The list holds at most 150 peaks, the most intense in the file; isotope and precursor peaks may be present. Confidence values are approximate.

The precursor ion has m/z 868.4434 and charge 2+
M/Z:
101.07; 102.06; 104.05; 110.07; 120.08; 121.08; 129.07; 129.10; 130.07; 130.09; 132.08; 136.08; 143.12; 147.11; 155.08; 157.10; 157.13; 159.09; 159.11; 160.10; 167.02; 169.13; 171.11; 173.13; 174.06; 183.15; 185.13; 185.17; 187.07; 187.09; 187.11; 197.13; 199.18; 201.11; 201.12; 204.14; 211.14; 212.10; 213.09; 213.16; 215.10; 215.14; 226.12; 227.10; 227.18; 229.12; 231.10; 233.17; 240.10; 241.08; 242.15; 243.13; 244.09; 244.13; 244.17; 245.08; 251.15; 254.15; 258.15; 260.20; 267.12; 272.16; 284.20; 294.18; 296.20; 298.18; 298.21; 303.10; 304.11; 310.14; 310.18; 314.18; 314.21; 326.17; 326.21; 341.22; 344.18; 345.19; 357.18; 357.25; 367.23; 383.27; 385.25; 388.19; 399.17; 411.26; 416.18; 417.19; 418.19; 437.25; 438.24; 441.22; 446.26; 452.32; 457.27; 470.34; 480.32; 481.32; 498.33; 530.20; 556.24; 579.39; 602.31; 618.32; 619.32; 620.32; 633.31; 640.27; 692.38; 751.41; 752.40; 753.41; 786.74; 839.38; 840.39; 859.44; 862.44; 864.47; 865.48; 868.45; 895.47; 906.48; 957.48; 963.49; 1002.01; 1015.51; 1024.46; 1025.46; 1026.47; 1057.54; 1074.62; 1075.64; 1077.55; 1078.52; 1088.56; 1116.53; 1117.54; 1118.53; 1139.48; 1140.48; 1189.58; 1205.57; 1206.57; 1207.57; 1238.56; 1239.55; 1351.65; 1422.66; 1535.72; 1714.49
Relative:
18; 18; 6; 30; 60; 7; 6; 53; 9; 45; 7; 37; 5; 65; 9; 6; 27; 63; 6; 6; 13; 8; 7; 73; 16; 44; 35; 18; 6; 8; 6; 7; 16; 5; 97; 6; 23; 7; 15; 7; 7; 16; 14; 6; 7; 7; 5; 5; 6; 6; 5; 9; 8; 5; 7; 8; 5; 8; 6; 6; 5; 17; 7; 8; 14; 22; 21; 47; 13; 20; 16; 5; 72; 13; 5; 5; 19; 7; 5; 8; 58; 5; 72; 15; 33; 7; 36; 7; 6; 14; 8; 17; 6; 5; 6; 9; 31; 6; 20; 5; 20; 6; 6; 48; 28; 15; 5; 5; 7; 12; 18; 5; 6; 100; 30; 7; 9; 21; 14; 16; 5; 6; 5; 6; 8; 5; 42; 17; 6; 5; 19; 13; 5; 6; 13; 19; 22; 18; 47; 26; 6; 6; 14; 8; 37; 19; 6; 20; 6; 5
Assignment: SILALVDGQPWDMYK
ID confidence: 99%
Calculated mass: 1734.8651 Da
Error: +4.1 ppm
Order taken from the database: S1-I2, G8-Q9, P10-W11
Peaks accounted for:
  147.11 y1
  310.18 y2
  441.22 y3
  556.24 y4
  839.38 y6
  1024.46 y8
  1139.48 y9
  1238.56 y10
  1351.65 y11
  1422.66 y12
  201.12 b2
  314.21 b3
  385.25 b4
  498.33 b5
  129.10 y1-H2O
  130.09 y1-NH3
  296.20 b3-H2O
  367.23 b4-H2O
  480.32 b5-H2O
  579.39 b6-H2O
  173.13 a2
  357.25 a4
  470.34 a5
  859.44 precursor-H2O 2+
  868.45 precursor 2+
  157.13 LA-CO internal
  185.13 LA internal
  185.17 LV-CO internal
  187.11 VD-CO internal
  199.18 IL-CO internal
  213.16 LV internal
  215.10 VD internal
  226.12 QP internal
  227.18 IL internal
  284.20 ALV internal
  298.21 ILA internal
  399.17 PWD internal
  101.07 imm. Q
  104.05 imm. M
  136.08 imm. Y
  159.09 imm. W
  160.10 imm. W M+1
  481.32 b5-H2O M+1
  1025.46 y8 M+1
  1140.48 y9 M+1
  1239.55 y10 M+1

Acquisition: The sample material stems from Homo sapiens. Conditions of this sample: method: Q Exactive, LC-MS/MS. The digest was prepared with trypsin. Acquired with HCD fragmentation.